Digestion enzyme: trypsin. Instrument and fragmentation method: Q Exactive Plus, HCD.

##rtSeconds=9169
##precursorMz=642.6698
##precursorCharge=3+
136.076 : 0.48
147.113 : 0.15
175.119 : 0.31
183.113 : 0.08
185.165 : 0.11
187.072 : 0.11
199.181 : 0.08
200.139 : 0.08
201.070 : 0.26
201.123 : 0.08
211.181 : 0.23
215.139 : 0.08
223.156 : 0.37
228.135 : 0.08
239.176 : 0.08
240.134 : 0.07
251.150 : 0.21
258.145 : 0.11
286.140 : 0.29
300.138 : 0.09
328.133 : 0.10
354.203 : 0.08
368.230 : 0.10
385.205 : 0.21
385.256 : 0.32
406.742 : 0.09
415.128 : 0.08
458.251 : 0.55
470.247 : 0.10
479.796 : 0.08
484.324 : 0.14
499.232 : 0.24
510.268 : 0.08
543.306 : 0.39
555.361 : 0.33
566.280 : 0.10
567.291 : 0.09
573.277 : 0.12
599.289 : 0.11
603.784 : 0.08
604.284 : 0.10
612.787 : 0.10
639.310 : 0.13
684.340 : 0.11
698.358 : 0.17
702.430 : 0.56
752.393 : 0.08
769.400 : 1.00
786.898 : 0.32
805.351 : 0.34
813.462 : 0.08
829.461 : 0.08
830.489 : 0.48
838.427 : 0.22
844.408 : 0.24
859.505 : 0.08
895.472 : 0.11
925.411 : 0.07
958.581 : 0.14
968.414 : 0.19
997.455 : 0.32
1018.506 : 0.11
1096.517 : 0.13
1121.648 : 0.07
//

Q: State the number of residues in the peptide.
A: 15 amino acid residues.

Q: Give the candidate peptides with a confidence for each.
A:
- HIDEFYYKQFAVPLR	99%

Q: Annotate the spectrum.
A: [(136.076, "immonium Y"), (175.119, "y1"), (223.156, "a2"), (251.150, "b2"), (368.230, "y3-17"), (385.256, "y3"), (479.796, "y8^2"), (484.324, "y4"), (555.361, "y5"), (567.291, "internal-YKQF"), (603.784, "b9-18^2"), (604.284, "b9-18^2 13C"), (612.787, "b9^2"), (702.430, "y6"), (805.351, "b6"), (813.462, "y7-17"), (830.489, "y7"), (838.427, "y13^2"), (958.581, "y8"), (968.414, "b7"), (1096.517, "b8"), (1121.648, "y9")]

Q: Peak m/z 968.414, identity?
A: m/z 968.414: b7, the first 7 residues (HIDEFYY), charge 1+.

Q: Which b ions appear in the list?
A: b2, b6, b7, b8 and b9.

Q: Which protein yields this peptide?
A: Integrator complex assembly factor Brat1 (Brat1, Q9VDE8), residues 909 to 923.

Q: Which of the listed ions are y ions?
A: y1, y3, y4, y5, y6, y7, y8, y9 and y13.